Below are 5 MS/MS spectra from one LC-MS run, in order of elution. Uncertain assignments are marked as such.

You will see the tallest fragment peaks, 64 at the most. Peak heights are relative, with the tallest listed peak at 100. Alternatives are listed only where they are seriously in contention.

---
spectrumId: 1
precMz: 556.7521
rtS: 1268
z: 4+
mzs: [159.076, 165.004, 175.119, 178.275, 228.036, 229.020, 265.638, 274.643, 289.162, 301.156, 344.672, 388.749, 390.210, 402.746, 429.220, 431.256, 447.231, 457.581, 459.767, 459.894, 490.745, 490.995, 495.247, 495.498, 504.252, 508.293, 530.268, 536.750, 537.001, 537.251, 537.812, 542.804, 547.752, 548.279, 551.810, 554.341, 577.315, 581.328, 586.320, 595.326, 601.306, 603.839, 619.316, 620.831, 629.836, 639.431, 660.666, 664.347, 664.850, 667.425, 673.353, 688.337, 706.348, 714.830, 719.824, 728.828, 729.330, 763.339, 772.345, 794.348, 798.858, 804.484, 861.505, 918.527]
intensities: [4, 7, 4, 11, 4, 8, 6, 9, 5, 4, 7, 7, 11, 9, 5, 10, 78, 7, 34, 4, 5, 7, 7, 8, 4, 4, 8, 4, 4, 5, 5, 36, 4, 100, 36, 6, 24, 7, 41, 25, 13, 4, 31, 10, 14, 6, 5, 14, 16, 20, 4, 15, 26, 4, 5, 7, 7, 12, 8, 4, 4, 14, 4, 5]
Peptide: unassigned

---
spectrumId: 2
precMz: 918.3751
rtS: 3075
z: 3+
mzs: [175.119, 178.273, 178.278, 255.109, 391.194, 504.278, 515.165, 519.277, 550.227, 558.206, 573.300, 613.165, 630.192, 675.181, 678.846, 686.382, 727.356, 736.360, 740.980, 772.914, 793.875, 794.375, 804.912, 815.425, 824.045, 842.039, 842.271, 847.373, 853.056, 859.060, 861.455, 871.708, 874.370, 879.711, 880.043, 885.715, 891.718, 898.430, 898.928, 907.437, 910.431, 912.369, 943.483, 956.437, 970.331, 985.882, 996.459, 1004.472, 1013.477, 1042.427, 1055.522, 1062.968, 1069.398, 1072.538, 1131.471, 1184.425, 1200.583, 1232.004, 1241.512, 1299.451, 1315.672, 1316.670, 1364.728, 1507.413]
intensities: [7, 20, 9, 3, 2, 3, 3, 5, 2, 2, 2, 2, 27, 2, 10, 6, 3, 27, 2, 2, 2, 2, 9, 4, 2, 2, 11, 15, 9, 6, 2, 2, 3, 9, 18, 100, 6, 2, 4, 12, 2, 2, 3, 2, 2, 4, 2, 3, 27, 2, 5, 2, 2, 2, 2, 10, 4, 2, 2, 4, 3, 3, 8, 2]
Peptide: DRY[+79.9663]DPDQVDDREQQELS[+79.9663]LSER
Match probability: 98%
Alternative assignments: -
Source protein: DNA replication licensing factor MCM2 (MCM2, P29469)
Taxon: Saccharomyces cerevisiae
Fragment matches: 885.72 (precursor-H3PO4+++), 736.36 (y12-H3PO4++), 1013.48 (y17-H3PO4++), 630.19 (b4+), 907.44 (y15-H3PO4++), 842.27 (b6+), 1184.43 (b9+), 678.85 (y11-H3PO4++), 175.12 (y1+), 686.38 (y6-H3PO4+), 1299.45 (b10+), 815.43 (y7-H3PO4+), 1200.58 (y10-H3PO4+), 943.48 (y8-H3PO4+), 504.28 (y4+), 255.11 (b2-NH3+), 515.17 (b3+), 794.38 (y13-H3PO4++ iso1), 912.37 (precursor-H2O+++), 793.88 (y13-H3PO4++), 1069.40 (b8+), 613.17 (b4-NH3+), 573.30 (y5-H3PO4+), 391.19 (y3+), 970.33 (b7+)

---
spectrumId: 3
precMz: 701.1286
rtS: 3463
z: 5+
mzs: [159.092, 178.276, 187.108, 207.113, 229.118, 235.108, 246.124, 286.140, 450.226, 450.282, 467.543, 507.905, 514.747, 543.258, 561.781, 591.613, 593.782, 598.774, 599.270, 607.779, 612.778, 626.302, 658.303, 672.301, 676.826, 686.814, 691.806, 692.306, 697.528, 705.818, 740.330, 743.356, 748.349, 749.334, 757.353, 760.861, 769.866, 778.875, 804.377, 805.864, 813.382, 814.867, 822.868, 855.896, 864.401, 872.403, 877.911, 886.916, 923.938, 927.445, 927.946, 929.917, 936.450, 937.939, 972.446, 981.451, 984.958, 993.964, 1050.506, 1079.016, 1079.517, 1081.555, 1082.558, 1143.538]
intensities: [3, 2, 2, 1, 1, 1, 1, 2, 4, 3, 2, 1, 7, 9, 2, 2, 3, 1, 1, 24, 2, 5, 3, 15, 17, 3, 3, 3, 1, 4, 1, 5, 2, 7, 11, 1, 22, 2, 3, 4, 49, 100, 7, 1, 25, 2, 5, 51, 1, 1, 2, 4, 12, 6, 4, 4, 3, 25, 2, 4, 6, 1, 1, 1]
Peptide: unassigned

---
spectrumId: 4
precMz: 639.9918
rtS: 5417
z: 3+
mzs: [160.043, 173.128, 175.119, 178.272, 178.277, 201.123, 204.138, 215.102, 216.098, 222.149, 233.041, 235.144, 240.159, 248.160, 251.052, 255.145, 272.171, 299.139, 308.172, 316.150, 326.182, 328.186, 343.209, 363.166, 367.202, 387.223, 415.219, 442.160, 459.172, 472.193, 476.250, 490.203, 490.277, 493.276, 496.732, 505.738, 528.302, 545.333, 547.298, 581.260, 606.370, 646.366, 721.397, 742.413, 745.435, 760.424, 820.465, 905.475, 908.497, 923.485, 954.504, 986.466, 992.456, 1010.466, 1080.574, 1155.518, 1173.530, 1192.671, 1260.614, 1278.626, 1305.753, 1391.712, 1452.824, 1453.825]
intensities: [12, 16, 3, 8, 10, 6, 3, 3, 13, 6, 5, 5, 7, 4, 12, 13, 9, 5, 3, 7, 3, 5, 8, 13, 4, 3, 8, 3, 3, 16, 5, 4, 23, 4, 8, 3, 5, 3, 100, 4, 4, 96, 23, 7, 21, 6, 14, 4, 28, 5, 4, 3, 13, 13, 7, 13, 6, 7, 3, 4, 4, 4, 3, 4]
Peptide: none found

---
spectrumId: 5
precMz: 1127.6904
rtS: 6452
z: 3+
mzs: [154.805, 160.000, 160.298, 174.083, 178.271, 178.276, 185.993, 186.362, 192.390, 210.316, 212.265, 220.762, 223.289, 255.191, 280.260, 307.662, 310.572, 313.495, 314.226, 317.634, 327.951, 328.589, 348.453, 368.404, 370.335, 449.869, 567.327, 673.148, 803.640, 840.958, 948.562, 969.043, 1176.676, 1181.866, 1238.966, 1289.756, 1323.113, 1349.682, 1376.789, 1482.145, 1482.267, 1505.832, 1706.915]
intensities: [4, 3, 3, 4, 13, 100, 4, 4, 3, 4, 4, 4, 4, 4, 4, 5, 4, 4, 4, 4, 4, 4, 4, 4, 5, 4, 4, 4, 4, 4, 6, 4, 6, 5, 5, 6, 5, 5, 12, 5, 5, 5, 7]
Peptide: no confident match

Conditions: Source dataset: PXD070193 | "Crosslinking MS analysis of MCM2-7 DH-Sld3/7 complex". The analysed material came from Saccharomyces cerevisiae. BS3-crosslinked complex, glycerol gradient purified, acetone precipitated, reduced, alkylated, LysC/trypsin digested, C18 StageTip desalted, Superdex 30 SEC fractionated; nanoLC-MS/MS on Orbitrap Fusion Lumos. Sample details: run type: fraction series; material: purified MCM2-7 double hexamer-Sld3/Sld7 protein complex; treatment: BS3 crosslinking; dose: 5 mM BS3; extract: tryptic peptides, size exclusion enriched crosslinked peptides; fraction: SEC fraction 10. For digestion, trypsin was used. Mass spectrometer: Orbitrap Fusion Lumos.